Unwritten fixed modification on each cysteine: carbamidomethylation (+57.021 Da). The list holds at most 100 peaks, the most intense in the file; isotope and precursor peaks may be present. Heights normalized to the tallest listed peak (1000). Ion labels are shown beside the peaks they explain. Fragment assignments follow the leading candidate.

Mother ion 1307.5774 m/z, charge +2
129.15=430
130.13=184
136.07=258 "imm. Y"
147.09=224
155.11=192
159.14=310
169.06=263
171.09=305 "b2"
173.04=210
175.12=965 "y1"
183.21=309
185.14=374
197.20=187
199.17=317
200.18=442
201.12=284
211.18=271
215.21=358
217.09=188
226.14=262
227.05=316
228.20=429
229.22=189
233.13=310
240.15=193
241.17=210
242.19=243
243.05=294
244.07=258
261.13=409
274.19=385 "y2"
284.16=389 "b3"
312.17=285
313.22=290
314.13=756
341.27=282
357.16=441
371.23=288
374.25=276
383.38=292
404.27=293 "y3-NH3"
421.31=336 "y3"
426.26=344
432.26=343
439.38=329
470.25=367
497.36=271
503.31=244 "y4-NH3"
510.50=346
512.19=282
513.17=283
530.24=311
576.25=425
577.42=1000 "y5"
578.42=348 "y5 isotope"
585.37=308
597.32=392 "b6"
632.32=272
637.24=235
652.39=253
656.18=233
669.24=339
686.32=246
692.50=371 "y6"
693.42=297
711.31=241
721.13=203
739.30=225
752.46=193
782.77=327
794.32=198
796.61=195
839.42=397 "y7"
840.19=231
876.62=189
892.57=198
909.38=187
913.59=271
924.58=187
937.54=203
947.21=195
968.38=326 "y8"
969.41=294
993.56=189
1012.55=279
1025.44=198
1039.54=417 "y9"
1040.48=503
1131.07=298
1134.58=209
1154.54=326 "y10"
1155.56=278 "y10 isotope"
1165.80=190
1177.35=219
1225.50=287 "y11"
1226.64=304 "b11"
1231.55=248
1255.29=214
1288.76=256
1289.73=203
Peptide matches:
#1 LGLPTDM(+15.99)DYM(+15.99)GYADAEFDGVFVR | 99%
Theoretical neutral mass: 2613.1403 Da
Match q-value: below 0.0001
From protein: Aminomethyltransferase (gcvT, I7GD70)
Stretches of unproven order: L1-G2, P4-D6, M7-G11, G19-V20

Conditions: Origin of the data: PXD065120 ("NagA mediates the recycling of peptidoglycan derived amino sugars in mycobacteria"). Sample origin: Mycolicibacterium smegmatis. The peptides come from proteins digested with trypsin. Instrument: Orbitrap Fusion. The fragment scans are low resolution (about ±0.5 m/z).